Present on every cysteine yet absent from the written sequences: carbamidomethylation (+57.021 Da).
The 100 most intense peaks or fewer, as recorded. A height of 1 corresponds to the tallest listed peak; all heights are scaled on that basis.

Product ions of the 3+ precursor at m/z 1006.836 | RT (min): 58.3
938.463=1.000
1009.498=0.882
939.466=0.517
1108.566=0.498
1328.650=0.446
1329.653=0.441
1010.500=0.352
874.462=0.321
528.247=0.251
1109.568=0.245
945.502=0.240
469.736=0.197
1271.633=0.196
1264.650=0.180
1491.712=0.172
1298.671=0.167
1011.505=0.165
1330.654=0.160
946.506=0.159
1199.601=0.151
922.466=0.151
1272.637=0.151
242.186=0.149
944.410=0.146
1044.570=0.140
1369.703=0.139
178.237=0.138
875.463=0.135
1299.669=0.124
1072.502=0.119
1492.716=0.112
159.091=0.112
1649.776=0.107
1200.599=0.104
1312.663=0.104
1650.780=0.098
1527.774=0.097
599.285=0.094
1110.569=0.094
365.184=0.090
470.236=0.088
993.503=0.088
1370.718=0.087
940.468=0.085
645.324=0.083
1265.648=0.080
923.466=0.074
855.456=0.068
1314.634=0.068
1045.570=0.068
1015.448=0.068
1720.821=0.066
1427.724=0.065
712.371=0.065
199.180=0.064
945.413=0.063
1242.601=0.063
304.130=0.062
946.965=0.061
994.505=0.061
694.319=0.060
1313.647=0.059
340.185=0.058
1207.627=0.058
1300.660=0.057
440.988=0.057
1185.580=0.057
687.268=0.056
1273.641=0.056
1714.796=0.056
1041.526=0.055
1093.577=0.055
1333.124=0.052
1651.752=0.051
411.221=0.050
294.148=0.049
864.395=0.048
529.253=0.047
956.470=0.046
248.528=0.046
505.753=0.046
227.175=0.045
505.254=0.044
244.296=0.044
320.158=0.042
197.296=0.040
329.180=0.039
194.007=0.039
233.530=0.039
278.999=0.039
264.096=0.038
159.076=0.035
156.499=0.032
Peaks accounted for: y2 at 294.148 | y3 at 365.184 | y4 at 528.247 | y5 at 599.285 | y6 at 712.371 | y8 at 938.463 | y8^2 at 469.736 | y9 at 1009.498 | y9^2 at 505.254 | y10 at 1108.566 | y11 at 1271.633 | y12 at 1328.650 | y13 at 1491.712 | y15 at 1649.776 | y16 at 1720.821 | b2 at 227.175 | b8 at 855.456 | b9 at 1041.526 | b11 at 1199.601 | b12 at 1298.671 | b13 at 1369.703 | b15 at 1527.774 | y8-CH4SO at 874.462 | y9-CH4SO at 945.502 | y10-CH4SO at 1044.570 | y11-CH4SO at 1207.627 | y12-CH4SO at 1264.650 | y13-CH4SO at 1427.724 | b18-H2O^2 at 946.965 | a2 at 199.180 | int. SA at 159.076 | int. LK at 242.186 | int. GYV at 320.158 | int. SAVA at 329.180 | int. PEL at 340.185 | int. APEL at 411.221 | int. PELAYA at 645.324 | int. PDSSNW at 687.268 | Imm-W at 159.091 | y8^2+i at 470.236 | y9^2+i at 505.753 | y4+i at 529.253 | y8-CH4SO+i at 875.463 | y8+i at 939.466 | y8+2i at 940.468 | y9-CH4SO+i at 946.506 | y9+i at 1010.500 | y9+2i at 1011.505 | y10-CH4SO+i at 1045.570 | y10+i at 1109.568 | y10+2i at 1110.569 | b11+i at 1200.599 | y12-CH4SO+i at 1265.648 | y11+i at 1272.637 | y11+2i at 1273.641 | b12+i at 1299.669 | y12+i at 1329.653 | y12+2i at 1330.654 | b13+i at 1370.718 | y13+i at 1492.716 | y15+i at 1650.780
Best candidate: LLKPDSSNWSAVAGTYGYVAPELAYAM(+15.99)K [confident]
Mods: oxidation on M27
Formula: C138H208N32O42S
Intensity explained: 83%
Backbone bonds with an ion: 17 of 27
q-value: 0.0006
Residues whose order the peaks leave open: K3-N8, S10-A11, G14-T15, P21-E22, M27-K28

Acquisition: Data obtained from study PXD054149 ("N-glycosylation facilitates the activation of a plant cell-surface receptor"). Source species: Arabidopsis thaliana. The study investigates how N-glycosylation of the plant receptor kinase MIK2 promotes recognition of SCOOP peptides and co-receptor BAK1 binding. MIK2-HA was immunopurified from transgenic Arabidopsis seedlings and its N-glycosylation sites were mapped by LC-MS/MS; a single run is provided. The sample: material: seedlings, MIK2-HA gel band; genotype: 35S::MIK2-HA overexpression; time: 2 weeks; medium: 1/2 MS plates; extract: anti-HA immunoprecipitation, in-gel trypsin digest. Digestion was done with trypsin. Precursors were fragmented using HCD; instrument: Orbitrap Fusion Lumos.